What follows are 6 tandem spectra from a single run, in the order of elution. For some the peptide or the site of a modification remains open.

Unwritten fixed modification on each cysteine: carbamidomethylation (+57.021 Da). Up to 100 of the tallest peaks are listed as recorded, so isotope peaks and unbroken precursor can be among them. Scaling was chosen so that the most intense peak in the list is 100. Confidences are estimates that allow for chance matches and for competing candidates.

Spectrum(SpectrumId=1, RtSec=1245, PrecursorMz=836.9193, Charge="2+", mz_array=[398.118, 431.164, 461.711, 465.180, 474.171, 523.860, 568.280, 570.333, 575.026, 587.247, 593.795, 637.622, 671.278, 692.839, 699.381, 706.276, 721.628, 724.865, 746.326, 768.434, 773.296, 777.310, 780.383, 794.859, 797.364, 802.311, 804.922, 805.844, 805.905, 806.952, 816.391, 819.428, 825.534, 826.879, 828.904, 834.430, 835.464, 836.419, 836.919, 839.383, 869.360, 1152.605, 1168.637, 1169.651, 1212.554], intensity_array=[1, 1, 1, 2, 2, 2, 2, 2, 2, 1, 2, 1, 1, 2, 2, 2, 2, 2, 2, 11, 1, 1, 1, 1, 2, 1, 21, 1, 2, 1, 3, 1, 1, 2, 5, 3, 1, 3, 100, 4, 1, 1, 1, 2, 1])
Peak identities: 570.333: y_5+, 768.434: y_7+ +PT, 1168.637: y_11+, 777.310: b_7+, 692.839: b_13++, 804.922: parent-CH4SO++, 836.919: parent++
Ranked matches:
#1 M[Oxidation]EEVNSAKPTPALNR: 90%
Chemical formula: C69H117N21O25S | Theoretical neutral mass: 1671.8250 Da | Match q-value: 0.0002 | Precursor neutral mass: 1671.824 Da

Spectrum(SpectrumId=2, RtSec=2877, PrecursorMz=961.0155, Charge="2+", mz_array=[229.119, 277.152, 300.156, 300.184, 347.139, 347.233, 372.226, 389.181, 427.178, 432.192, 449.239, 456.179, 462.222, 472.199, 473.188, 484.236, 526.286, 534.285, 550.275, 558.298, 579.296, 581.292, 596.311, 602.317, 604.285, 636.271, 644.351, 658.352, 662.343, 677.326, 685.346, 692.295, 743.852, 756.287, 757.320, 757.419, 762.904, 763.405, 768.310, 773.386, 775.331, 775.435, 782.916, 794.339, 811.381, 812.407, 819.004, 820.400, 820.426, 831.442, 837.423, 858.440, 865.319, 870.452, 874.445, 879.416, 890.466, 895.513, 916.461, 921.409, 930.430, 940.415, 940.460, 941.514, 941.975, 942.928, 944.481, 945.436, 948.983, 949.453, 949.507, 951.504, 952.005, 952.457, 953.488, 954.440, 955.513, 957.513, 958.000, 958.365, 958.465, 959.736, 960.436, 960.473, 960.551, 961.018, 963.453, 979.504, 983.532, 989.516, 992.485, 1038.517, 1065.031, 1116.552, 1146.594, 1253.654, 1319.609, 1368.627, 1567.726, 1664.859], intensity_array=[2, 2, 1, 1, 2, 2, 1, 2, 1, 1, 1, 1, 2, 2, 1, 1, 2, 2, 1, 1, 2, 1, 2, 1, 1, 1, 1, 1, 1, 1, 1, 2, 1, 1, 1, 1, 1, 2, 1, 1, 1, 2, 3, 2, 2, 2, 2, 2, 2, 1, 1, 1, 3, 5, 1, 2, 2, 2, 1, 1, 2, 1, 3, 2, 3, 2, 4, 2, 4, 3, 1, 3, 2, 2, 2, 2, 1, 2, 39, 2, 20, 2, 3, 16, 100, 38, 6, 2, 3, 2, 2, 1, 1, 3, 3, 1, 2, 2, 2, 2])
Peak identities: 347.233: y_3+ +SLK, 870.452: y_8+, 983.532: y_9+ +L, 1146.594: y_10+ +Y, 812.407: y_15++, 775.435: b_8+, 658.352: b_7-H2O+, 757.419: b_8-H2O+, 961.018: parent++
Ranked matches:
#1 ALIYGTGVYLSPMHASLK: 90%
Chemical formula: C89H141N21O24S | Theoretical neutral mass: 1920.0179 Da | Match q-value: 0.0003 | Precursor neutral mass: 1920.016 Da

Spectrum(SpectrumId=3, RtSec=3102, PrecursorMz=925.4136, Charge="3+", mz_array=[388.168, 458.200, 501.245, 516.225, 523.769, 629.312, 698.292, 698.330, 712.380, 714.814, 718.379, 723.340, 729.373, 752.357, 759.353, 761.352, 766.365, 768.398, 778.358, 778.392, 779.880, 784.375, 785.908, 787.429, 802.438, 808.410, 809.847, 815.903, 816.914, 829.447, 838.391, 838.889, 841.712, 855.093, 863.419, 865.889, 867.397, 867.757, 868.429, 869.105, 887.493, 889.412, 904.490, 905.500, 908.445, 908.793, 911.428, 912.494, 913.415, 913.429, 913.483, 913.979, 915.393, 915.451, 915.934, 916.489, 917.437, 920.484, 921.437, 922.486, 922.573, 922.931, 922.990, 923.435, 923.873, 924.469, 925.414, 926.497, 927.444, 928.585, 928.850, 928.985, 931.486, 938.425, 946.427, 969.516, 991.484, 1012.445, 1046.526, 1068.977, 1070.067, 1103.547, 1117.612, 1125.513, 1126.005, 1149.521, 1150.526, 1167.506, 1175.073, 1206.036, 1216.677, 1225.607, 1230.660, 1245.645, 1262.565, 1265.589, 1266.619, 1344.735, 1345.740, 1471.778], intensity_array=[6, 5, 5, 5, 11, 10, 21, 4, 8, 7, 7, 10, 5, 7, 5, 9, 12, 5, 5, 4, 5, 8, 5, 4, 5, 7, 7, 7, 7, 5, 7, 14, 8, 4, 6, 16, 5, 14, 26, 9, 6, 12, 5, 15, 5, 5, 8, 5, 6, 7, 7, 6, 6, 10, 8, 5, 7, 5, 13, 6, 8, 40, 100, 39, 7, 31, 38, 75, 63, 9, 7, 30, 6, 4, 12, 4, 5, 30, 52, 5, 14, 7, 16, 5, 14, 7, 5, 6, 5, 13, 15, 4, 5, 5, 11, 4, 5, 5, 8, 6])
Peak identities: 938.425: y_8+, 838.889: y_15++, 889.412: y_16++ +T, 1012.445: y_18++ +MD, 1126.005: y_20++ +NI, 1206.036: y_21++ +C, 1262.565: y_22++ +L, 925.414: parent+++
Ranked matches:
#1 SYLCNIMDTPGHVNFSDEM[Oxidation]TASLR: 90%
Chemical formula: C116H180N32O41S3 | Theoretical neutral mass: 2773.2146 Da | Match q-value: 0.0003 | Precursor neutral mass: 2773.219 Da

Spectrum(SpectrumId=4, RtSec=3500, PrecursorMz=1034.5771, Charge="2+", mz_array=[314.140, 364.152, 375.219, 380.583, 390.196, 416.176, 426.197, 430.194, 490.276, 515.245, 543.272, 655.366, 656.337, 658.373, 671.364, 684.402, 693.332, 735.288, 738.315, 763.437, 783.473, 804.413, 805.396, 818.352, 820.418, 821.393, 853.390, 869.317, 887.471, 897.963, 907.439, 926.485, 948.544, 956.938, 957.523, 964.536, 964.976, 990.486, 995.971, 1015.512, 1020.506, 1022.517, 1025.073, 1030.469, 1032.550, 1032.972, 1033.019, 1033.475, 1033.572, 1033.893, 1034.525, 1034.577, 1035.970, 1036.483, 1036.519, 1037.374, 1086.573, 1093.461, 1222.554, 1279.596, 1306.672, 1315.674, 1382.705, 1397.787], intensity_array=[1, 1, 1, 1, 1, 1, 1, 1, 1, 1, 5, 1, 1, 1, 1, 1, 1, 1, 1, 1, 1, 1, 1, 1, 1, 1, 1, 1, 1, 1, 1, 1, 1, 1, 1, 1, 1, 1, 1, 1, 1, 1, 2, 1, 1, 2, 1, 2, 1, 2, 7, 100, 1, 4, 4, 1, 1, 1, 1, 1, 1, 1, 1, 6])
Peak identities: 684.402: y_6+, 783.473: y_7+ +V, 1086.573: y_10+ +MTA, 1397.787: y_13+ +PTI, 763.437: y_14++ +K, 948.544: y_18++, 430.194: b_5+, 543.272: b_6+ +L, 671.364: b_7+ +K, 964.536: b_10-H2O+, 1034.577: parent++
Ranked matches:
#1 GDVSALKPTIMTAVPAILDR: 90%
Chemical formula: C91H158N24O28S | Theoretical neutral mass: 2067.1398 Da | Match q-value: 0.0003 | Precursor neutral mass: 2067.140 Da

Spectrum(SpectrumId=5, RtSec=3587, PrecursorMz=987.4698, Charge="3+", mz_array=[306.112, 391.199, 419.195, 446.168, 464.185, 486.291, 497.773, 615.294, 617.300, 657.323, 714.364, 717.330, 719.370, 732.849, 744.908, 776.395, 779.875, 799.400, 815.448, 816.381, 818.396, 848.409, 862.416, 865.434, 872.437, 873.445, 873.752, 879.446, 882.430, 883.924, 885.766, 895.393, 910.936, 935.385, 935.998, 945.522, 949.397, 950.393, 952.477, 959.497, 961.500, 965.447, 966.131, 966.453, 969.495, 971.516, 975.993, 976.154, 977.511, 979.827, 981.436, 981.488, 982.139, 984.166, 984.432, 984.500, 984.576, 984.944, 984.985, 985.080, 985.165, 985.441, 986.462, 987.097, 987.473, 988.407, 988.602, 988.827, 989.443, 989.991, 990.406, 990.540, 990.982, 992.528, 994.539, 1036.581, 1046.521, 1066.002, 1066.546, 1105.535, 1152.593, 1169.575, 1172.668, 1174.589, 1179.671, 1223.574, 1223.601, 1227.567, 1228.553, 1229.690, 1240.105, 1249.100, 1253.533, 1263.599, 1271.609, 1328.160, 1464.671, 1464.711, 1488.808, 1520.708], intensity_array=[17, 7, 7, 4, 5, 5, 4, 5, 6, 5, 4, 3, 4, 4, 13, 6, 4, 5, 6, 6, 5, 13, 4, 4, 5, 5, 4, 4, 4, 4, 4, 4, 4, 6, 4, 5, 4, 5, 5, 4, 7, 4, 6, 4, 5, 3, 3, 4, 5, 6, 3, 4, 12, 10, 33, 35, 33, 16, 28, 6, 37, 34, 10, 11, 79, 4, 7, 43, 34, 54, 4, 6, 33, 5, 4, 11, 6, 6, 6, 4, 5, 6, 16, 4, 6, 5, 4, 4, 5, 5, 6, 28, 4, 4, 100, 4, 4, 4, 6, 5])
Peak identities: 959.497: y_9+, 1271.609: y_25++, 1328.160: y_26++ +I, 885.766: y_26+++, 306.112: b_3+ +ASM[Oxidation], 419.195: b_4+ +I, 717.330: b_8+, 883.924: y_17-NH3++, 391.199: a_4+, 987.473: parent+++
Ranked matches:
#1 ASM[Oxidation]IPGGSESIMYGTVM[Oxidation]GSIGALHAFTSR: 45%
#2 ASM[Oxidation]IPGGSESIM[Oxidation]YGTVMGSIGALHAFTSR: 15%
#3 something else: 40%
Precursor neutral mass: 2959.388 Da

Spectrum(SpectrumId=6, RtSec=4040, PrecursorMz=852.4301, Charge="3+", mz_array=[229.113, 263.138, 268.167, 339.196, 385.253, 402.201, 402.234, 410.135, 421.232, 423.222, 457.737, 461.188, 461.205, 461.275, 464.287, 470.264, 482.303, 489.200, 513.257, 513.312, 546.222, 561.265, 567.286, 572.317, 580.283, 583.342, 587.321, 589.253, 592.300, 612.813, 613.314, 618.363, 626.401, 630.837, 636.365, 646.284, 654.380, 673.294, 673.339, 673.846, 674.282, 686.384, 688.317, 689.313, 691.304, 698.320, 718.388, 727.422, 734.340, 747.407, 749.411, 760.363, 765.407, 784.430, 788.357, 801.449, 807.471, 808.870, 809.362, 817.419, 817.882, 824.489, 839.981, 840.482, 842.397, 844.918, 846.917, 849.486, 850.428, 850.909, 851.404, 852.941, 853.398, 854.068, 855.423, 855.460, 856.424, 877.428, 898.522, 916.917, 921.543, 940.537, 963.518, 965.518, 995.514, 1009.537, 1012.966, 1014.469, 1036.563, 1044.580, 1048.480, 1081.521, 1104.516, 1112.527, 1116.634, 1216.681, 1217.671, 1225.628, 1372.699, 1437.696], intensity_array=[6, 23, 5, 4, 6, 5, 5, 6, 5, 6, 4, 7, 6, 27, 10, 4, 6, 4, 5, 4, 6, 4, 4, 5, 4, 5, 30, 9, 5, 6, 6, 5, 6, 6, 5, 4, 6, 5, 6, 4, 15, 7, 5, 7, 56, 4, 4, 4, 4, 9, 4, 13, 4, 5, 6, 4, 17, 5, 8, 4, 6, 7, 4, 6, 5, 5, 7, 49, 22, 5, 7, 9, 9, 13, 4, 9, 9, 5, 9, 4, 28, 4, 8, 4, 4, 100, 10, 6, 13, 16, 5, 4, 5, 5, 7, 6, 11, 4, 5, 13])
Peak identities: 727.422: y_7+, 824.489: y_8+ +P, 921.543: y_9+ +P, 461.275: y_9++, 1036.563: y_10+ +D, 592.300: y_11++ +M[Oxidation], 849.486: b_8+, 963.518: b_9+ +N, 1225.628: b_11+ +FD, 613.314: b_11++, 1372.699: b_12+ +F, 760.363: b_13++ +M[Oxidation], 817.882: b_14++ +D, 807.471: y_8-NH3+, 844.918: y_15-H2O++, 718.388: b_7-H2O+, 808.870: b_14-H2O++, 809.362: b_14-NH3++
Ranked matches:
#1 SLGIHDLINFDFM[Oxidation]DPPPAEALVK: 90%
Chemical formula: C117H179N27O35S | Theoretical neutral mass: 2554.2778 Da | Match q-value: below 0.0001 | Precursor neutral mass: 2554.268 Da

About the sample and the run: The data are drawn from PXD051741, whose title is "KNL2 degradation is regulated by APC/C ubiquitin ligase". Sample from Arabidopsis thaliana. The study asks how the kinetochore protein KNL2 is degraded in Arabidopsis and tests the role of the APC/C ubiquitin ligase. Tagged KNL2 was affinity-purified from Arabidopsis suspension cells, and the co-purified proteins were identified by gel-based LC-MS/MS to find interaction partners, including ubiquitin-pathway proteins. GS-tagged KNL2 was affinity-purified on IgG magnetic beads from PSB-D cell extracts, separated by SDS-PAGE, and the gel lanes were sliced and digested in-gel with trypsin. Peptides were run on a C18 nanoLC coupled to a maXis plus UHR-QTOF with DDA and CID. The sample: extract: IgG bead affinity purification, in-gel tryptic digest. Enzymatic digestion was performed using trypsin. The spectra were recorded on maXis.